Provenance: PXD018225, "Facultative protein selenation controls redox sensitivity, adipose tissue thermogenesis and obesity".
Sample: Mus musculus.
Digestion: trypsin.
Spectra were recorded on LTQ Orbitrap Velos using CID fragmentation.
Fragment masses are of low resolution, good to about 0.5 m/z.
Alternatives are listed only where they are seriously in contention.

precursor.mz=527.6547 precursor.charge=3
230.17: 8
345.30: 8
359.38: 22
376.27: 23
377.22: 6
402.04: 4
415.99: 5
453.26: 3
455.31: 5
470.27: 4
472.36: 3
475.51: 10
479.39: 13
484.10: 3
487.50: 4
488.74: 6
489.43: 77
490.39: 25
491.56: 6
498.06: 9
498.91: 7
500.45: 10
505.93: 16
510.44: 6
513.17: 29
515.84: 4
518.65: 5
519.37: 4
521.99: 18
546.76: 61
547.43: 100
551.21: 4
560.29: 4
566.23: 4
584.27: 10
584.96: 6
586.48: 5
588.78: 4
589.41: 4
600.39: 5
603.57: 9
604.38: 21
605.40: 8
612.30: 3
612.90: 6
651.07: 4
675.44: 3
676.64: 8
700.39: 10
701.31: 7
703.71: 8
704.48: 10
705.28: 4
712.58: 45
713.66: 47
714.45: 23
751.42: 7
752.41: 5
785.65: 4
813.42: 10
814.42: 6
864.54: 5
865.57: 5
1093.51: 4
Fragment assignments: 604.38 [y3+] | 751.42 [y4+] | 864.54 [y5+] | 487.50 [b2+] | 359.38 [b4++] | 415.99 [b5++] | 546.76 [b7++] | 603.57 [b8++] | 472.36 [y2-NH3+] | 470.27 [b2-NH3+] | 700.39 [b4-NH3+] | 813.42 [b5-NH3+] | 560.29 [a3+] | 376.27 [y1+ or y4++] | 489.43 [y2+ or b6++] | 521.99 [prec-H2O+++] | 605.40 [y3+ M+1] | 814.42 [b5-NH3+ M+1]
Suggested sequence: [TMT6plex]-TRTELFDLK[TMT6plex]
Confidence: 0.99
Precursor mass error: +5.3 ppm
Intensity explained: 37%
Bonds covered: 6 of 8
Residues the ladder does not order: T1-R2, T3-E4